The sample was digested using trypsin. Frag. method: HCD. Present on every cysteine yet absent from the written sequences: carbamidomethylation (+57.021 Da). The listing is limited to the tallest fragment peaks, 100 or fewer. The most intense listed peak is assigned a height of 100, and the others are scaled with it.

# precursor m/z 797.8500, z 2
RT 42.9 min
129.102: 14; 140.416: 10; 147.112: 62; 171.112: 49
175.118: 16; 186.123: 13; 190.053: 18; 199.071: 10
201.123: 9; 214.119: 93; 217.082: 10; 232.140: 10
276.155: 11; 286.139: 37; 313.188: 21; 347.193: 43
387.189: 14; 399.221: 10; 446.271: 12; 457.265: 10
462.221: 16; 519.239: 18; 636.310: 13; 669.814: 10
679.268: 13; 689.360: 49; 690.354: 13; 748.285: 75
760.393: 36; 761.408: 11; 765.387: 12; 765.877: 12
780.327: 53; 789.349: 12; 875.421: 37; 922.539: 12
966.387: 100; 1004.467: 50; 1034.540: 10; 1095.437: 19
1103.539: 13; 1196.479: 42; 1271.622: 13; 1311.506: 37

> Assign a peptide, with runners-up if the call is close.
IGLDTEGETCGN[Deamidated]AEK
Reliability: 99%

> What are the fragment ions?
y1+ at 147.112, y2+ at 276.155, y3+ at 347.193, y4+ at 462.221, y5+ at 519.239, y6+ at 679.268, y7+ at 780.327, y9+ at 966.387, y10+ at 1095.437, y11+ at 1196.479, y12+ at 1311.506, b2+ at 171.112, b4+ at 399.221, y1-H2O+ at 129.102, parent-NH3++ at 789.349, internal DT-H2O at 199.071, internal DT at 217.082, internal GLD at 286.139, internal GLDT at 387.189

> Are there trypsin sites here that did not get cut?
Missed sites: 0.

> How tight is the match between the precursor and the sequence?
With a calculated m/z of 797.8487, the error comes to +1.6 ppm.